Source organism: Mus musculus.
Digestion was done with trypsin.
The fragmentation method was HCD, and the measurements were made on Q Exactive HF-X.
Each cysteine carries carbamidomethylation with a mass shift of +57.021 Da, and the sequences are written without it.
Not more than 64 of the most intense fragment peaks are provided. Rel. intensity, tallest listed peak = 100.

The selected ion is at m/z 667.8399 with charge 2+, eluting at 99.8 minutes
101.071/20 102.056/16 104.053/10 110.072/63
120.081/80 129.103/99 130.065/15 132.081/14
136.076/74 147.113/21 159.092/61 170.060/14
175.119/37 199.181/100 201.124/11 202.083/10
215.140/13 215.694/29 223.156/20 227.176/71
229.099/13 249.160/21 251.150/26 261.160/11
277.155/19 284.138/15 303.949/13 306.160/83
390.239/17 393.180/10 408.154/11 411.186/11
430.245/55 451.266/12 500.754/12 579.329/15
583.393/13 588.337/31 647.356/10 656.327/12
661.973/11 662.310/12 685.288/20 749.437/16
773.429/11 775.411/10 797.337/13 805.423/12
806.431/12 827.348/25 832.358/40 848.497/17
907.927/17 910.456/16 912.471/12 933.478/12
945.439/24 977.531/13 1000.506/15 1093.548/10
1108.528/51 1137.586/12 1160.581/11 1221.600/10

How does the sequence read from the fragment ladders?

Taking the precursor at m/z 667.8399 with its charge of 2+, we get a neutral mass of 1333.665 Da.

With water plus a proton (19.018) as the starting point, the y ladder from the C-terminus reads:
y1 147.113: +128.095 = K
y3 393.180: +246.067 = a gap consistent with D + M
y5 685.288: +292.108 = a gap consistent with E + Y
y6 832.358: +147.070 = F
y7 945.439: +113.081 = L/I
y9 1221.600: +276.161 = a gap consistent with L/I + Y
From the end of the y ladder to the whole peptide (MH+): 113.07 = L/I

b-ion ladder, read starting at the N-terminus, from a single proton (1.007):
b2 227.176: +226.169 = a gap consistent with L/I + L/I
b3 390.239: +163.063 = Y

Given the precursor mass, the b ion at 227.176 and the y ion at 1221.600 break bonds that are 113.10 apart: L/I

That gives LLYLF(292.108 Da)(246.067 Da)K; these steps do not settle the rest. Any L could be I.

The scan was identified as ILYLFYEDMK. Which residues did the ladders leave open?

292.108 Da is YE, whose residues add up to 292.106.
246.067 Da is DM, whose residues add up to 246.067.
Peptide mass: 1333.663 Da (calculated).

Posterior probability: 0.99
Peak annotations: {"102.056": "immonium E", "104.053": "immonium M", "120.081": "immonium F", "129.103": "y1-H2O", "136.076": "immonium Y", "147.113": "y1", "199.181": "a2", "227.176": "b2", "390.239": "b3", "393.180": "y3", "685.288": "y5", "832.358": "y6", "945.439": "y7", "1221.600": "y9"}